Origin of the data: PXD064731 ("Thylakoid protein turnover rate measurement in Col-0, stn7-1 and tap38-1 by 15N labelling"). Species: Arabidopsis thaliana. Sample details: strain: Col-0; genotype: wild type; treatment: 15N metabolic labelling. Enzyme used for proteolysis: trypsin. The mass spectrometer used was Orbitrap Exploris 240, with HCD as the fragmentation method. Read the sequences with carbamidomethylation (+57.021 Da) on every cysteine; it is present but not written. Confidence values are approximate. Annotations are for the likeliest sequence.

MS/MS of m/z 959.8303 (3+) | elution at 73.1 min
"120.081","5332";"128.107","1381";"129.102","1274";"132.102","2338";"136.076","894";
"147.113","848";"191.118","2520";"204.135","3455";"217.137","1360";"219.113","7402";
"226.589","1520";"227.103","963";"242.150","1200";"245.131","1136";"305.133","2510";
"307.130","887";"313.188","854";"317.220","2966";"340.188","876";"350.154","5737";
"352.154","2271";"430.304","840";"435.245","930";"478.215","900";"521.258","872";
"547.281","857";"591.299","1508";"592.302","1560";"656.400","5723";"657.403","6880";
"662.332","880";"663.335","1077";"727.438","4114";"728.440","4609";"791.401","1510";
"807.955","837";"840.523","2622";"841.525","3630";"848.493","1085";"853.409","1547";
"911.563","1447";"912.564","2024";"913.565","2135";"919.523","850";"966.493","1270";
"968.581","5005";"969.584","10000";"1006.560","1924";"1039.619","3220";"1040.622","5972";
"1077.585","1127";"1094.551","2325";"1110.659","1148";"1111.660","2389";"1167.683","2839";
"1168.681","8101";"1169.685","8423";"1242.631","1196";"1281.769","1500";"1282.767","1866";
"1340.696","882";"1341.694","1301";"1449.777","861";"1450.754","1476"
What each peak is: nothing assigned
Best match: no reliable match
Observed mass: 2876.469 Da